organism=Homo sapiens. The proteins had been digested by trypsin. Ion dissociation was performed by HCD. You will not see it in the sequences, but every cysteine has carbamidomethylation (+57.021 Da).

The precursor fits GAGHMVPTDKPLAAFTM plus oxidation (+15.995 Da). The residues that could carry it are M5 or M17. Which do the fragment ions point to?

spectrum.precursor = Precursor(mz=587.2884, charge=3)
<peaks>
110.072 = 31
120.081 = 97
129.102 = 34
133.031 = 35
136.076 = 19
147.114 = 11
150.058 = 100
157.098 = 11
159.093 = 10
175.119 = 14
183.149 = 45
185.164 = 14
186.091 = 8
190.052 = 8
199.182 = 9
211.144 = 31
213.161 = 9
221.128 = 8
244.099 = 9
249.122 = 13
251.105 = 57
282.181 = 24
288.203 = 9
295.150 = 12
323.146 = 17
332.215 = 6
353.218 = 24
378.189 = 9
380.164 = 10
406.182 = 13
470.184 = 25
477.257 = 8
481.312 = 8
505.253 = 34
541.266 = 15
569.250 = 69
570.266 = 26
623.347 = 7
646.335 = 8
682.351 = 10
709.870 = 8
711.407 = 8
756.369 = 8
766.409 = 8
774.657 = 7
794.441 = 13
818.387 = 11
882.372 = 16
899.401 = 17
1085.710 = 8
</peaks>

Localization to M5 is in line with y1 at 150.058, y2 at 251.105 and b6 at 569.250; localization to M17 is not. So it is M5: GAGHM[Oxidation]VPTDKPLAAFTM.

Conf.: 99%
Fragment annotation: y1 at 150.058, y2 at 251.105, b3 at 186.091, b4 at 323.146, b5 at 470.184, b6 at 569.250, b9 at 882.372, b13++ at 646.335, y3-H2O at 380.164, b5-CH4SO at 406.182, b6-CH4SO at 505.253, a4 at 295.150, internal PL-CO at 183.149, internal PL at 211.144, internal FT-CO at 221.128, internal FT at 249.122, internal PLA at 282.181, internal PLAA at 353.218, imm. H at 110.072, imm. F at 120.081